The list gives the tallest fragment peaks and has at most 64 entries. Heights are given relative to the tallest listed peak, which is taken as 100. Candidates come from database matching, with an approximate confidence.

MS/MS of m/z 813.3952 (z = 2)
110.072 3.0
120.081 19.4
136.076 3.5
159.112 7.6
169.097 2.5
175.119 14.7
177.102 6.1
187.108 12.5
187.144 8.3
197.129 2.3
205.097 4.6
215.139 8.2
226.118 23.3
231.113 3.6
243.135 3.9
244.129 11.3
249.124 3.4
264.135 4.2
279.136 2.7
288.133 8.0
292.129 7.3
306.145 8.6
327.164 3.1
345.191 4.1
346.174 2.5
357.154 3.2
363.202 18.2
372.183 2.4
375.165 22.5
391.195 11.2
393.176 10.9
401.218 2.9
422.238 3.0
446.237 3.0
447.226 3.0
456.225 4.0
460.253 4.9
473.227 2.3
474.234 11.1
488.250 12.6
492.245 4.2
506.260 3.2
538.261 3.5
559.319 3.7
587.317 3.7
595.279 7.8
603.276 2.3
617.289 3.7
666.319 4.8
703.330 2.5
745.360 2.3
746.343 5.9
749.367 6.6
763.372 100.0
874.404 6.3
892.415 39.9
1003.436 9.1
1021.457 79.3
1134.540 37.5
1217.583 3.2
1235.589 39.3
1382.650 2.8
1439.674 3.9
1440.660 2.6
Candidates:
1) VSGFTIEEPAGFSER (99%)
Modifications: none
Formula: C72H108N18O25
Calculated mass: 1624.7733 Da
Precursor error: +1.6 ppm
Explained intensity: 84%
Backbone bonds with an ion: 12 of 14
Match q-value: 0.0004
Cleavage: one end was not made by the enzyme
Annotated peaks: immonium F at 120.081, a2 at 159.112, b2-H2O at 169.097, y1 at 175.119, internal GF-CO at 177.102, b2 at 187.108, internal TI-CO at 187.144, internal TI-H2O at 197.129, internal GF at 205.097, internal TI at 215.139, b3-H2O at 226.118, internal FT-H2O at 231.113, internal IE at 243.135, b3 at 244.129, internal FT at 249.124, internal GFT-H2O at 288.133, internal SGF at 292.129, internal GFT at 306.145, a4 at 363.202, b4 at 391.195, internal SGFT at 393.176, internal TIEE at 473.227, b5-H2O at 474.234, b5 at 492.245, y4 at 538.261, b6-H2O at 587.317, y5 at 595.279, y6 at 666.319, y7-H2O at 745.360, y7-NH3 at 746.343, y7 at 763.372, y8-H2O at 874.404, y8 at 892.415, y9-H2O at 1003.436, y9 at 1021.457, y10 at 1134.540, b12-H2O at 1217.583, b12 at 1235.589, y12 at 1382.650, y13 at 1439.674

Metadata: Enzyme used for proteolysis: trypsin. Setup: Q Exactive, HCD.